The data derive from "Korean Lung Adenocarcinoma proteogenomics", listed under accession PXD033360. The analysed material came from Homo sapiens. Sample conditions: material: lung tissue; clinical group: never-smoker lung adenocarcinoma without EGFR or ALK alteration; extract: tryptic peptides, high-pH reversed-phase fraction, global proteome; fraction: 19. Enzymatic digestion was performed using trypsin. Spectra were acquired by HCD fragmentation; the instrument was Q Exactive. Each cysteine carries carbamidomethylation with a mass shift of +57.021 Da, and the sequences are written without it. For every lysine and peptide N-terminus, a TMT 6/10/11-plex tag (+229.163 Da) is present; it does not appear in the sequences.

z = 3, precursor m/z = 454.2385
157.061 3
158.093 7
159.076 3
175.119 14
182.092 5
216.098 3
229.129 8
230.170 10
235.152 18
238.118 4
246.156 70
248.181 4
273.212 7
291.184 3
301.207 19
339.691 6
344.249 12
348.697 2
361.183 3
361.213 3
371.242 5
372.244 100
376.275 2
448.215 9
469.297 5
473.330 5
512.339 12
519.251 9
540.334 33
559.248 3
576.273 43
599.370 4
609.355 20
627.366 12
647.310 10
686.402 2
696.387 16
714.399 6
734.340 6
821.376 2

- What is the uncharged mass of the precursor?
  With 1.00728 as the proton mass, (m/z − 1.00728) × 3 = 1359.694 Da.

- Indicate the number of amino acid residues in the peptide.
  The peptide has 13 residues.

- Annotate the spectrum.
  y1	175.119
y2	246.156
y3	361.183
y4	448.215
y5	519.251
y6	576.273
y7	647.310
y8	734.340
y9	821.376
b1	301.207
b2	372.244
b3	469.297
b4	540.334
b5	627.366
b6	714.399
y1-NH3	158.093
y2-NH3	229.129
y4-NH3++	216.098
y6-NH3	559.248
b5-H2O	609.355
b6-H2O	696.387
a1	273.212
a2	344.249
a4	512.339
a5	599.370
a6	686.402
int. AS	159.076
tag ion	230.170

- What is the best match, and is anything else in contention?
  AAPASSAGASDAR - 0.99

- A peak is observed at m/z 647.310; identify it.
  The peak at m/z 647.310 belongs to y7, i.e. the last 7 residues (AGASDAR), charge 1+.